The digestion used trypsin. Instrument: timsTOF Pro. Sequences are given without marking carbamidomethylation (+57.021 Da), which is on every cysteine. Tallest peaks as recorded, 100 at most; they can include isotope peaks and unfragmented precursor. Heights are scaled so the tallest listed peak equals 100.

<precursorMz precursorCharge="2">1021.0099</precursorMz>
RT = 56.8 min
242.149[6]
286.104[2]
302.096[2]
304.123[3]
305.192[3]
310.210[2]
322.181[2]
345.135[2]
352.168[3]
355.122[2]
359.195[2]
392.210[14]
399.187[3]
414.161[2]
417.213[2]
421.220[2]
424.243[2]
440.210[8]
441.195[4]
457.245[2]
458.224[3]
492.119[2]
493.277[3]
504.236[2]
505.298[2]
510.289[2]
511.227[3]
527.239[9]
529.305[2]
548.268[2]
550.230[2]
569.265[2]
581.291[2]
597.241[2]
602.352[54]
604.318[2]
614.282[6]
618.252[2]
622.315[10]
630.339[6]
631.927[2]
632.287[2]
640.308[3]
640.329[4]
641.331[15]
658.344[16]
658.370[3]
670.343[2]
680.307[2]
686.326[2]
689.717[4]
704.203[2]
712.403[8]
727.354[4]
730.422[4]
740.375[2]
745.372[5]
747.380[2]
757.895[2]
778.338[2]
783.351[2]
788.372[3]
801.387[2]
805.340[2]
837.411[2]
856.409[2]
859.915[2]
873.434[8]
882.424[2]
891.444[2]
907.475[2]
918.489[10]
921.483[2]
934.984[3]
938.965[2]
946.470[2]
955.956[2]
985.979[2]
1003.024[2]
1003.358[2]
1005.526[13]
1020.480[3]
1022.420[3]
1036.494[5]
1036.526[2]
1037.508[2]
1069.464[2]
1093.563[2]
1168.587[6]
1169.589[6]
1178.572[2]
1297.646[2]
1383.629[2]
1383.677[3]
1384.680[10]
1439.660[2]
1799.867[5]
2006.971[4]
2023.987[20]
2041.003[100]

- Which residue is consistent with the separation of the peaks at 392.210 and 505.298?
  Spacing 113.088 -> leucine or isoleucine (L/I), residue mass 113.084.

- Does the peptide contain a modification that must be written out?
  Modifications to report: none.

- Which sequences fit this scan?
  LQSESISQYSSTQPISSAK
ID confidence: firm

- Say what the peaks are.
  392.210 y4+, 505.298 y5+ +I, 602.352 y6+ +P, 918.489 y9+ +STQ, 1005.526 y10+ +S, 1168.587 y11+ +Y, 1383.677 y13+ +SQ, 1799.867 y17+, 242.149 b2+ +LQ, 458.224 b4+ +SE, 658.344 b6+ +SI, 745.372 b7+ +S, 873.434 b8+ +Q, 1036.494 b9+ +Y, 1439.660 b13+, 712.403 y7-H2O+, 640.308 y12-NH3++, 740.375 y14-NH3++, 891.444 y17-H2O++, 955.956 y18-NH3++, 440.210 b4-H2O+, 441.195 b4-NH3+, 527.239 b5-H2O+, 640.329 b6-H2O+, 727.354 b7-H2O+, 856.409 b8-NH3+, 2041.003 precursor+, 359.195 internal ISSA, 1169.589 y11+ 13C